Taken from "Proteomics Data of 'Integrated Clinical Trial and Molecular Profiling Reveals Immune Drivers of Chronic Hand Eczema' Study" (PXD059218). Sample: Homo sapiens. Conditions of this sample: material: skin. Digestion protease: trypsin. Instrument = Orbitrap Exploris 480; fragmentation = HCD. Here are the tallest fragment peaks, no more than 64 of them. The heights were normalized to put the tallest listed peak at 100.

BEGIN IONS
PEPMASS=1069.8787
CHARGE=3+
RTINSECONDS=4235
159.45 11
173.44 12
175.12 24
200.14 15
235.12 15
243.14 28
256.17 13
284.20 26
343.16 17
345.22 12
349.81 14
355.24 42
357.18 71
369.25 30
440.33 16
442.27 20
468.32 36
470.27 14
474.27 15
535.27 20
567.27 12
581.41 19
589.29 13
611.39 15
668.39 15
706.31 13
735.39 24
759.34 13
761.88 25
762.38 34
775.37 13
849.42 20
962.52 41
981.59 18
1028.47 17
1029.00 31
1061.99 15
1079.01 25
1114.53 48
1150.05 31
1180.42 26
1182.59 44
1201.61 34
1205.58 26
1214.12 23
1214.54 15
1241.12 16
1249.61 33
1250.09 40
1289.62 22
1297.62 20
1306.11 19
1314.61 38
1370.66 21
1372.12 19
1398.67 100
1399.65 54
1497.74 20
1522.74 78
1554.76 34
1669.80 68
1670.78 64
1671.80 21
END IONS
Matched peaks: 175.12 (y1); 345.22 (y3); 474.27 (y4); 589.29 (y5); 1201.61 (y11); 1522.74 (y14); 761.88 (y14++); 1028.47 (y19++); 1079.01 (y20++); 1114.53 (y21++); 1150.05 (y22++); 1249.61 (y24++); 1370.66 (y26++); 284.20 (b3); 355.24 (b4); 468.32 (b5); 581.41 (b6); 1205.58 (y23-NH3++); 440.33 (a5); 256.17 (int ALA); 369.25 (int ALAL); 762.38 (y14++ M+1)
Call: VALALLEAQAATGTIM(+15.99)DPHSPESLSVDEAVR (0.99)
PTMs: oxidation on M16 | Calculated monoisotopic mass: 3206.6129 Da | Intensity explained: 36% | Cleavages seen: 15 of 30 | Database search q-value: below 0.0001 | Organism: Homo sapiens | Measured neutral mass: 3206.614 Da